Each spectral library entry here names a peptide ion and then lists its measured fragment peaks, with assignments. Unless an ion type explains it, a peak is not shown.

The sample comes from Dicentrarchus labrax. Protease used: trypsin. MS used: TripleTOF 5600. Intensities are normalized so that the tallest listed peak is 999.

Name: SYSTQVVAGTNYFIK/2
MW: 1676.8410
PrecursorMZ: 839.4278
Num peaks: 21
147.111 57 y1
223.106 392 a2
251.106 286 b2
407.259 115 y3
421.168 115 b4-H2O
439.181 185 b4
549.222 258 b5-H2O
648.305 143 b6-H2O
666.302 200 b6
684.371 99 y5
765.390 86 b7
785.424 172 y6
836.416 172 b8
842.434 516 y7
913.474 856 y8
995.522 86 y9-NH3
1012.540 999 y9
1111.622 461 y10
1239.659 143 y11
1427.770 86 y13
1677.851 460 p
Posterior probability: 0.99

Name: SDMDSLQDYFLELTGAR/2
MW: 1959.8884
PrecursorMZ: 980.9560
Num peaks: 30
203.067 105 b2
303.176 140 y3
334.103 90 b3
404.226 283 y4
431.117 75 b4-H2O
449.133 256 b4
518.157 120 b5-H2O
536.160 191 b5
631.233 120 b6-H2O
646.349 471 y6
649.261 212 b6
759.440 444 y7
777.296 75 b7
874.336 75 b8-H2O
892.353 120 b8
906.512 662 y8
972.421 75 p-NH3(2+)
1038.380 60 b9-NH3
1055.404 120 b9
1069.576 461 y9
1184.599 999 y10
1202.486 102 b10
1294.634 155 y11-H2O
1297.555 45 b11-H2O
1312.658 864 y11
1315.552 90 b11
1425.736 286 y12
1444.604 68 b12
1494.754 60 y13-H2O
1960.908 267 p
Posterior probability: 0.99

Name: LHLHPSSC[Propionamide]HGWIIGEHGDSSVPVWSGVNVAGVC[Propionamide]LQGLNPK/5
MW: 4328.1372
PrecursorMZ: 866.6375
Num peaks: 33
159.090 160 imm. W
244.166 333 y2
251.148 189 b2
313.131 85 WSG-H2O internal
331.142 84 WSG internal
341.185 84 y3-NH3
358.203 350 y3
364.233 260 b3
413.215 84 QGLN internal
473.298 68 a4
501.293 227 b4
528.317 251 y5
656.376 275 y6
769.464 266 y7
806.722 91 b22(3+)
839.749 251 b23(3+)
943.505 718 y8
1042.567 152 y9
1099.597 999 y10
1102.509 152 b20-H2O(2+)
1111.496 84 b20(2+)
1152.046 281 b21-H2O(2+)
1161.052 689 b21(2+)
1170.636 928 y11
1259.110 456 b23(2+)
1269.694 137 y12
1352.148 76 b24(2+)
1383.745 205 y13
1424.191 68 b26(2+)
2321.097 190 b21
2829.373 144 b26-H2O
3060.415 99 b28
3159.529 76 b29
Posterior probability: 0.99

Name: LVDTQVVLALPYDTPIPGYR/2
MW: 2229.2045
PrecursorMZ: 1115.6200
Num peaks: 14
284.196 41 VLA internal
429.233 61 b4
475.224 122 y4-NH3
492.254 170 y4
557.282 81 b5
656.374 163 b6
702.394 61 y6
755.416 61 b7
803.441 268 y7
939.554 210 b9
1178.585 999 y10
1291.657 342 y11
1362.700 373 y12
1475.808 210 y13
Posterior probability: 0.90

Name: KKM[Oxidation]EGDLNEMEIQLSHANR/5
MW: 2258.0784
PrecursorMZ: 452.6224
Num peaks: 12
272.138 189 y2-NH3
289.159 189 y2
360.201 999 y3
497.258 425 y4
531.256 718 b9(2+)
534.286 283 y9(2+)
584.292 985 y5
599.794 141 y10(2+)
697.382 377 y6
808.417 189 y7-NH3
825.434 744 y7
938.516 466 y8
Posterior probability: 0.85
Runners-up: KKMEGDLNEM[Oxidation]EIQLSHANR (prob. 0.15)